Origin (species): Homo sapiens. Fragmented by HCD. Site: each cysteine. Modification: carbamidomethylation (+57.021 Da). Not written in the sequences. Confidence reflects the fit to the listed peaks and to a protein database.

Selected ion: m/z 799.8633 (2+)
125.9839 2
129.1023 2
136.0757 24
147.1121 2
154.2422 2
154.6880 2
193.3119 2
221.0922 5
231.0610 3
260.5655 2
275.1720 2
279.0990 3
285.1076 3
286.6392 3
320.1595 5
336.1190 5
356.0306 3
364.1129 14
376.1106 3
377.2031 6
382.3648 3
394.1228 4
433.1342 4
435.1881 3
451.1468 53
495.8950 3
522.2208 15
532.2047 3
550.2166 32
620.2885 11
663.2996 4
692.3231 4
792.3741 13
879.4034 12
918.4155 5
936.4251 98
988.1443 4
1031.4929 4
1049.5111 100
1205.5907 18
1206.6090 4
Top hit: DDYGVLGSTANETEK (prob. 99%)
Modifications: none
Calculated monoisotopic mass: 1597.7108 Da
Precursor error: +0.8 ppm
Taxon: Homo sapiens
Neutral mass: 1597.712 Da
Order not shown by the fragments: T9-A10, N11-E12, T13-E14
Annotation:
y1 147.1121
y3 377.2031
y5 620.2885
y7 792.3741
y8 879.4034
y9 936.4251
y10 1049.5111
y12 1205.5907
b2 231.0610
b3 394.1228
b4 451.1468
b5 550.2166
b6 663.2996
y1-H2O 129.1023
y9-H2O 918.4155
y10-H2O 1031.4929
b3-H2O 376.1106
b4-H2O 433.1342
b5-H2O 532.2047
a5 522.2208
internal-YG 221.0922
internal-DY 279.0990
internal-YGV 320.1595
internal-DYG 336.1190
internal-DYGV 435.1881
immonium Y 136.0757